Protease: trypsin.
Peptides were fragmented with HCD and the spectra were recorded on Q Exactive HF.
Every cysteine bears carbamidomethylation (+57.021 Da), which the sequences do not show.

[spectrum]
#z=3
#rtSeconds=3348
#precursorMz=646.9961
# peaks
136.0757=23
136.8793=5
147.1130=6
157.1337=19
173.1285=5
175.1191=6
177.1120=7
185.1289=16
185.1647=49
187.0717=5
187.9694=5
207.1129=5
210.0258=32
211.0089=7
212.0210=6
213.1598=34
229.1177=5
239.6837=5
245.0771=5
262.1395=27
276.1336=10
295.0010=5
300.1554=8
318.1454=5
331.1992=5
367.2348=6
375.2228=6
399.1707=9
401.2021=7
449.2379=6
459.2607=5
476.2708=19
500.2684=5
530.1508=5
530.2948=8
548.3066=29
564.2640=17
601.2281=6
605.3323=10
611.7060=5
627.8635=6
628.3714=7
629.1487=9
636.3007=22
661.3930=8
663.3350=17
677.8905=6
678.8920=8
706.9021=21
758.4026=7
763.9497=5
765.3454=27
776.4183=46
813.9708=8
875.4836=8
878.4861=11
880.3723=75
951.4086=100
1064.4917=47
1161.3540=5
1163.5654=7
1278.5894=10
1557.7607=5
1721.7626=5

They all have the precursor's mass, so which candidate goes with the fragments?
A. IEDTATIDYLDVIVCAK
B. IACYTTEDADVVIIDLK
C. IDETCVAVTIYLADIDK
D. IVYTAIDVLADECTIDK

Candidate D: IVYTAIDVLADECTIDK. Matching the b and y ions to the spectrum gives 2 for A, 3 for B, 4 for C and 16 for D.

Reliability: almost certain, 99%
Ion assignments: 136.0757 immonium Y; 147.1130 y1; 157.1337 internal-AI-CO; 185.1289 internal-AI; 185.1647 a2; 187.0717 internal-AD; 213.1598 b2; 229.1177 internal-ID; 245.0771 internal-DE; 262.1395 y2; 300.1554 internal-AID; 375.2228 y3; 401.2021 internal-TAID; 449.2379 internal-YTAI; 459.2607 b4-H2O; 476.2708 y4; 530.2948 b5-H2O; 548.3066 b5; 636.3007 y5; 661.3930 b6; 758.4026 b7-H2O; 765.3454 y6; 776.4183 b7; 875.4836 b8; 880.3723 y7; 951.4086 y8; 1064.4917 y9; 1163.5654 y10; 1278.5894 y11